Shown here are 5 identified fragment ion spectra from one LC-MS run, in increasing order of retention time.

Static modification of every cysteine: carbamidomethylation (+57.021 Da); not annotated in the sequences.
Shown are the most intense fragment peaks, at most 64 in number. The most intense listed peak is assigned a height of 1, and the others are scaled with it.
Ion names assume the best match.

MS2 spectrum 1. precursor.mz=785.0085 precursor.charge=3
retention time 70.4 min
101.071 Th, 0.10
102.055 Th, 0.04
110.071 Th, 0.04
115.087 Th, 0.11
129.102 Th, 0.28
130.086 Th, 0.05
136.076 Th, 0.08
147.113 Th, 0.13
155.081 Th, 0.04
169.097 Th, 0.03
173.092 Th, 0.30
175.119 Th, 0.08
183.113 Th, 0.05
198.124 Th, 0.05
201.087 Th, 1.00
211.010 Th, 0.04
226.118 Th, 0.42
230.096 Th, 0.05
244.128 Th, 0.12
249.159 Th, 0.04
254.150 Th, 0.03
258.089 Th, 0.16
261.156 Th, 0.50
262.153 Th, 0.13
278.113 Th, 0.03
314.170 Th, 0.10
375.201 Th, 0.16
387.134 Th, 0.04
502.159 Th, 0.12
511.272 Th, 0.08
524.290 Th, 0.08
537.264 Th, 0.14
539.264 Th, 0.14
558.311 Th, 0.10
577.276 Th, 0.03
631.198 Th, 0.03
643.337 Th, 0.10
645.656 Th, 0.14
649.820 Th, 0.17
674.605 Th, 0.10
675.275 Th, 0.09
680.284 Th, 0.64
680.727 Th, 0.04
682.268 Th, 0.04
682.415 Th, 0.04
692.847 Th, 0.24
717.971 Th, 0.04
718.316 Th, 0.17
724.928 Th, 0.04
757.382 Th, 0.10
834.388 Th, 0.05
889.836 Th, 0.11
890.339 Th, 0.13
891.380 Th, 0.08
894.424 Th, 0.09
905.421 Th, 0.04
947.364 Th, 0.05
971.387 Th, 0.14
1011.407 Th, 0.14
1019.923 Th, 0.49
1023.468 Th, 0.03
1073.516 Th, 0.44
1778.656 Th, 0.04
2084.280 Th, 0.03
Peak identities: Q immonium (101.071), E immonium (102.055), H immonium (110.071), y_1-H2O (129.102), y_1-NH3 (130.086), y_1 (147.113), a_2 (173.092), b_2 (201.087), y_2-NH3 (244.128), y_2 (261.156), b_3 (314.170), int(PCE) (387.134), int(PCED) (502.159), int(PCEDE) (631.198), y_6 (643.337), y_17+++ (680.284), y_7 (757.382), y_15++ (891.380), y_16++ (971.387), y_17-NH3++ (1011.407), y_17++ (1019.923)
Best candidate: AEIPCEDEQEQEHNGPLDNK via the M+1 peak (highly likely)
Elemental formula: C95H146N28O40S
Monoisotopic mass: 2350.9972 Da
Explained intensity: 52%
Order not fixed by the main ion series: A1-E2, E6-H13, G15-D18

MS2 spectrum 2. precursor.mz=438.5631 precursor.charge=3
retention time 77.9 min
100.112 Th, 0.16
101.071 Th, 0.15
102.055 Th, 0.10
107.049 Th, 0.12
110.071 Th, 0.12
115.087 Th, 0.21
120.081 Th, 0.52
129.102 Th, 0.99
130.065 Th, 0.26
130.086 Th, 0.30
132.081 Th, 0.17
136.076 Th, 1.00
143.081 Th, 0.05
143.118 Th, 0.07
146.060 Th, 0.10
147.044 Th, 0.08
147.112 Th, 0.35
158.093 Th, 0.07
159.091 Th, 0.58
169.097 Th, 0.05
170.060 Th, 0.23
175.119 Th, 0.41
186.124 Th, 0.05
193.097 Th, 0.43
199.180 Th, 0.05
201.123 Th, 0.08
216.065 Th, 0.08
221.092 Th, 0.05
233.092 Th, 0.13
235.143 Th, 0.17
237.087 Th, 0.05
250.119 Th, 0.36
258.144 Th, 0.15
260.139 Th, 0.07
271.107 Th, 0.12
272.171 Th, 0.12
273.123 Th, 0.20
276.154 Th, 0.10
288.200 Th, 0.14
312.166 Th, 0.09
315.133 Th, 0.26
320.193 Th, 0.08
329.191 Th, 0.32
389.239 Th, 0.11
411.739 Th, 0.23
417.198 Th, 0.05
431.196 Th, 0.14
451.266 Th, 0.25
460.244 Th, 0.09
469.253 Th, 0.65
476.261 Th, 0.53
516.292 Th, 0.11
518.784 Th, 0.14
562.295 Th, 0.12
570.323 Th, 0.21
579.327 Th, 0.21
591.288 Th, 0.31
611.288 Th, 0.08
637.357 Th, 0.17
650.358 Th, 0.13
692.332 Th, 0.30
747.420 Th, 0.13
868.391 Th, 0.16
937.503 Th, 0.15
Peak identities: E immonium (102.055), F immonium (120.081), y_1-H2O (129.102), y_1-NH3 (130.086), Y immonium (136.076), y_1 (147.112), a_2 (250.119), y_2-H2O (258.144), y_4-NH3++ (260.139), y_2 (276.154), y_3 (389.239), y_7++ (411.739), y_8-H2O++ (460.244), y_8++ (469.253), y_9++ (518.784), y_5 (637.357), y_8 (937.503)
Best candidate: NYVN(+0.98)GKTFLEK (almost certain)
Elemental formula: C60H92N14O19
Monoisotopic mass: 1312.6663 Da
Explained intensity: 41%
Order not fixed by the main ion series: N1-Y2, G5-K6, T7-F8

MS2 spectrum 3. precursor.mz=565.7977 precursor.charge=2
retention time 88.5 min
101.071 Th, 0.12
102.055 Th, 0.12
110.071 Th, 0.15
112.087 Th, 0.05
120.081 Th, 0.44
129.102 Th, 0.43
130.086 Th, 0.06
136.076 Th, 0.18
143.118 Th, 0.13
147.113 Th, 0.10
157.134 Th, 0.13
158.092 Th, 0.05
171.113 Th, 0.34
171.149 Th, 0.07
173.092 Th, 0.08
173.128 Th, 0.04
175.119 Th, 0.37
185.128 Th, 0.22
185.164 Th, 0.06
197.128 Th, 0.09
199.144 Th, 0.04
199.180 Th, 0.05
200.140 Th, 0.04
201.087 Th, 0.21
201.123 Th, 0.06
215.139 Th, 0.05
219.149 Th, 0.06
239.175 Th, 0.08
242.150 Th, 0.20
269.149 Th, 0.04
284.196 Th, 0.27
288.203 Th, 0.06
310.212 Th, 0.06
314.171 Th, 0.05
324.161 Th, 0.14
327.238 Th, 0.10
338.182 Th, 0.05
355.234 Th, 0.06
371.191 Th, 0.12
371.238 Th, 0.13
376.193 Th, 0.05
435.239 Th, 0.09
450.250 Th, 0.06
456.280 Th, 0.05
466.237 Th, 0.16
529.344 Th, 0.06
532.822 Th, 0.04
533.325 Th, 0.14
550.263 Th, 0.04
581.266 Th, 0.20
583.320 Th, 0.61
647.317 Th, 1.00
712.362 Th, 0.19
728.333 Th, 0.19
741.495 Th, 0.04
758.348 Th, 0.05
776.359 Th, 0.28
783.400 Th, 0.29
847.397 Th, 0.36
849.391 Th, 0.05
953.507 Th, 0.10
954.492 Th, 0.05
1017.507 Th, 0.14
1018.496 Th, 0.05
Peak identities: E immonium (102.055), R-NH3 immonium (112.087), a_2 (143.118), y_1-NH3 (158.092), b_2 (171.113), y_1 (175.119), int(GLA) (242.150), b_3 (284.196), y_2 (288.203), int(LAE) (314.171), y_5++ (324.161), a_4 (327.238), b_4 (355.234), int(GLAE) (371.191), y_3-CH4SO (371.238), y_3 (435.239), y_4 (550.263), y_5-CH4SO (583.320), y_5 (647.317), y_6-CH4SO (712.362), y_6-H2O (758.348), y_6 (776.359), y_7-CH4SO (783.400), y_7 (847.397), y_9-CH4SO (953.507), y_9 (1017.507)
Best candidate: LGLAEPDM(+15.99)LR (almost certain)
Elemental formula: C48H83N13O16S
Monoisotopic mass: 1129.5801 Da
Explained intensity: 57%
Order not fixed by the main ion series: none

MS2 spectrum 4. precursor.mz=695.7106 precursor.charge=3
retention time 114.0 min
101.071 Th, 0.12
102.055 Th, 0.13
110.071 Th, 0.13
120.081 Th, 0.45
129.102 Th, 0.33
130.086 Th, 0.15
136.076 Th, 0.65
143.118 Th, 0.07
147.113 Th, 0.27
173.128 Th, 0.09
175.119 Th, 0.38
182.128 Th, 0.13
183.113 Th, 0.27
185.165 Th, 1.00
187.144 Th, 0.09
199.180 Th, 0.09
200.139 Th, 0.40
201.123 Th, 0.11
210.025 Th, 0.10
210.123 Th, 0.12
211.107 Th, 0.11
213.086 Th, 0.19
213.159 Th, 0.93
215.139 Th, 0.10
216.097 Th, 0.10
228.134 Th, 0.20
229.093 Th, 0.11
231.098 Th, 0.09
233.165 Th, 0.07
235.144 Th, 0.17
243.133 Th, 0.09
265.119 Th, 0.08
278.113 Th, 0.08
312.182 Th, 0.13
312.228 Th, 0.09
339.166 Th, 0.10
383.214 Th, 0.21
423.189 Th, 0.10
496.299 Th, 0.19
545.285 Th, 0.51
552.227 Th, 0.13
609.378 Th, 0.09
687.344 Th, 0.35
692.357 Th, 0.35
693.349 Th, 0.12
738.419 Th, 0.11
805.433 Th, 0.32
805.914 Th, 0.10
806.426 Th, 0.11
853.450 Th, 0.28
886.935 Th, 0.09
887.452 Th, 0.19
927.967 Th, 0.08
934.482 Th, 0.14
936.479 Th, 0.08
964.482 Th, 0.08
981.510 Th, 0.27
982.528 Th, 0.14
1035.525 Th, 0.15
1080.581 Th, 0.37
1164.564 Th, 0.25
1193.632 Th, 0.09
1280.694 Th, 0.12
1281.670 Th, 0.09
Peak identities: Q immonium (101.071), E immonium (102.055), H immonium (110.071), Y immonium (136.076), int(SI-CO) (173.128), y_1 (175.119), int(SI-H2O) (183.113), a_2 (185.165), int(VQ-CO) (200.139), int(SI) (201.123), b_2 (213.159), int(EI-CO) (215.139), int(NT) (216.097), int(VQ) (228.134), int(NN) (229.093), int(EI) (243.133), int(YN) (278.113), y_2 (312.182), b_3 (312.228), y_3 (383.214), y_4 (496.299), y_5 (609.378), y_6 (738.419), y_7 (853.450), y_16-NH3++ (927.967), y_16++ (936.479), y_8-NH3 (964.482), y_8 (981.510), y_9 (1080.581), y_11 (1280.694)
Best candidate: VLVYNNTSIVQDEILAHR via the M+1 peak (highly likely)
Elemental formula: C92H150N26O29
Monoisotopic mass: 2083.1062 Da
Explained intensity: 55%
Order not fixed by the main ion series: V1-L2, Y4-T7, S8-I9

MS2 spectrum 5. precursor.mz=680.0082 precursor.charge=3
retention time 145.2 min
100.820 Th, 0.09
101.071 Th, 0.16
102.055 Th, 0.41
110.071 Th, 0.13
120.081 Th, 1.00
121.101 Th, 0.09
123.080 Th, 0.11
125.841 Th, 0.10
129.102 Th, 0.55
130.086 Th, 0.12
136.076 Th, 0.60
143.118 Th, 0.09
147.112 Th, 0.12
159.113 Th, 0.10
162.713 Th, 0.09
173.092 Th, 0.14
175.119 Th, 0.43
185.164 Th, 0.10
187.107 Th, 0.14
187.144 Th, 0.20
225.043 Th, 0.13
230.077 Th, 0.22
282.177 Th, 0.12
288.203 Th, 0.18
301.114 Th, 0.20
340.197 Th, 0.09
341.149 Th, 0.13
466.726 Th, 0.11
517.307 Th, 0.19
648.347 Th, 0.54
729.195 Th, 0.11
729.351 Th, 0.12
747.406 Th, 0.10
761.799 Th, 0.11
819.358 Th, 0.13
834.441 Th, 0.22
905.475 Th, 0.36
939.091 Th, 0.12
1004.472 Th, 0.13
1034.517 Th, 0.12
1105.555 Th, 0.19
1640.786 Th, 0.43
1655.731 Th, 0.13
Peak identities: Q immonium (101.071), E immonium (102.055), F immonium (120.081), int(SV-CO) (159.113), int(AT) (173.092), y_1 (175.119), int(SV) (187.107), b_2 (230.077), y_2 (288.203), b_3 (301.114), y_4 (517.307), y_5 (648.347), y_6 (747.406), b_8 (819.358), y_7 (834.441), y_8 (905.475), y_9 (1034.517), y_10 (1105.555)
Best candidate: NDATAQAFLAEASVMTQLR via the M+1 peak (highly likely)
Elemental formula: C86H141N25O30S
Monoisotopic mass: 2035.9997 Da
Explained intensity: 54%
Order not fixed by the main ion series: N1-D2, T4-F8, T16-Q17

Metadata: Source organism: Homo sapiens. The sample: strain: primary erythroid progenitor (CFU-E) cells; material: whole cell lysate; clinical group: healthy donor; treatment: unstimulated, growth factor deprived; method: label-free LC-MS/MS, Q Exactive. Proteins were cut into peptides with trypsin. Fragmentation was done with HCD.